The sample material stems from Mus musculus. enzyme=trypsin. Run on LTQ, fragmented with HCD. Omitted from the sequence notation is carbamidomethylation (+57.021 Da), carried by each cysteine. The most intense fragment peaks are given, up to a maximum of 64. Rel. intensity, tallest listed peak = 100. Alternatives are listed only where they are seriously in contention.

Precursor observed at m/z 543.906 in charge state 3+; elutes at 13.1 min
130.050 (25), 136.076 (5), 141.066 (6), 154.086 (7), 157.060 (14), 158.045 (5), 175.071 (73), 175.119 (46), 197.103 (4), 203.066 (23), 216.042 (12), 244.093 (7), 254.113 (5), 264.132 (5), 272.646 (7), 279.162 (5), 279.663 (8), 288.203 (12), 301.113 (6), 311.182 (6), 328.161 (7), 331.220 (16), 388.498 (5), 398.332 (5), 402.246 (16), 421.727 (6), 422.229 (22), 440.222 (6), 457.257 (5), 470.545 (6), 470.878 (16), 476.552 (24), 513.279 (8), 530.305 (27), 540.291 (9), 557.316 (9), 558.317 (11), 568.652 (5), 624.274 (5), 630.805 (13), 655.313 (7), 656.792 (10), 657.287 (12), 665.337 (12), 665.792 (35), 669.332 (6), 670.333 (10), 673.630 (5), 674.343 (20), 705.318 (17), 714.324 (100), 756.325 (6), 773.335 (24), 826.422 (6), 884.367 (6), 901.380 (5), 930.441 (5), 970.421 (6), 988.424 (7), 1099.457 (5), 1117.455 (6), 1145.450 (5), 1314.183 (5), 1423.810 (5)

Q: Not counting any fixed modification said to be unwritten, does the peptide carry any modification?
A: Modified: yes (phosphorylation on Y9).

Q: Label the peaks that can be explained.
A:
136.076: Imm-Y
175.071: a2
175.119: y1
203.066: b2
216.042: Imm-Y(ph)
288.203: y2
311.182: internal PGR
402.246: y3
440.222: internal PGRE
476.552: y11^3+
513.279: y4-17
530.305: y4
624.274: b6-18
655.313: internal PGRESQ
656.792: y10-18^2+
657.287: y10-17^2+
665.792: y10^2+
705.318: y11-18^2+
714.324: y11^2+
773.335: y5
884.367: y6-17
970.421: y7-18
988.424: y7
1099.457: y8-18

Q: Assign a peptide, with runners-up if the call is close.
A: DSPGRESQY(+79.97)QNLR (0.98)